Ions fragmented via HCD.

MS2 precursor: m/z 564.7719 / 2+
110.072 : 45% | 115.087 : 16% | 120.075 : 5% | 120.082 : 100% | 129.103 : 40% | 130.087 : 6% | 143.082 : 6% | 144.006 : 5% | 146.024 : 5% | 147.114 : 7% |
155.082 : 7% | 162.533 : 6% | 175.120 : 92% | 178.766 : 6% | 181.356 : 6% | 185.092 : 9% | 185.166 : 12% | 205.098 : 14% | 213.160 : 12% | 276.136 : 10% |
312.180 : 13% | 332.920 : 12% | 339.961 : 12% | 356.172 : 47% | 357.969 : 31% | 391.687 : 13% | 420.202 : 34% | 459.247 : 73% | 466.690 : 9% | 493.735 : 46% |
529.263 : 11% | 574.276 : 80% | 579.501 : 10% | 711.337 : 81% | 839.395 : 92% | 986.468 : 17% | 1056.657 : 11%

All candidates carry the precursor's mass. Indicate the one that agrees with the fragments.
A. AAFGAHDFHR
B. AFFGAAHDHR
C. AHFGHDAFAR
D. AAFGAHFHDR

AAFGAHDFHR, labeled A. Matched b and y ions: 12 for A, 2 for B, 2 for C and 10 for D.

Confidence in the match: 99%
Peaks accounted for: {"imm(H)": 110.07, "a2": 115.09, "imm(F)": 120.08, "b2": 143.08, "y1": 175.12, "internal FG": 205.10, "internal AFG": 276.14, "y2": 312.18, "y5(2+)": 356.17, "y6(2+)": 391.69, "y7(2+)": 420.20, "y3": 459.25, "y8(2+)": 493.74, "y4": 574.28, "y5": 711.34, "y7": 839.40, "y8": 986.47}